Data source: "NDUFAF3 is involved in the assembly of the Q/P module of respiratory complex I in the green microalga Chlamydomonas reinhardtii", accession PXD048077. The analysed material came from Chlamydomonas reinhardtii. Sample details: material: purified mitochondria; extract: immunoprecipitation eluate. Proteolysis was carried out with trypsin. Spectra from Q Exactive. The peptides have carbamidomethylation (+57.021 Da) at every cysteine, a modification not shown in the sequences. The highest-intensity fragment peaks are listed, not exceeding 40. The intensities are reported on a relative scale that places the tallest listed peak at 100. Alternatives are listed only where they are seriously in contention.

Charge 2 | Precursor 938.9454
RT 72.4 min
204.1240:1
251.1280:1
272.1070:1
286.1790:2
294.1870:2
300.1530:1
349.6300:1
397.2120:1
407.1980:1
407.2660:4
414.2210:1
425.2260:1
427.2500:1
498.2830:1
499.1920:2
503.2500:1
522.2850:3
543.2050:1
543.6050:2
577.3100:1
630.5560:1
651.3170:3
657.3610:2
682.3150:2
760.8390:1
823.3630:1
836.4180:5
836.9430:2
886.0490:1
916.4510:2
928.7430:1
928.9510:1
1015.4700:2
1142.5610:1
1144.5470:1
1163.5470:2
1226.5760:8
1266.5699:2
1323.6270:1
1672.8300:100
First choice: MSATFIGN[+0.9840]STAIQEMFK
P(correct): 0.80
Observed mass: 1875.876 Da
Fragment assignments: 294.1870 y2; 425.2260 y3; 682.3150 y5; 1226.5760 y11; 651.3170 b6; 823.3630 b8; 1323.6270 b13; 272.1070 b3-H2O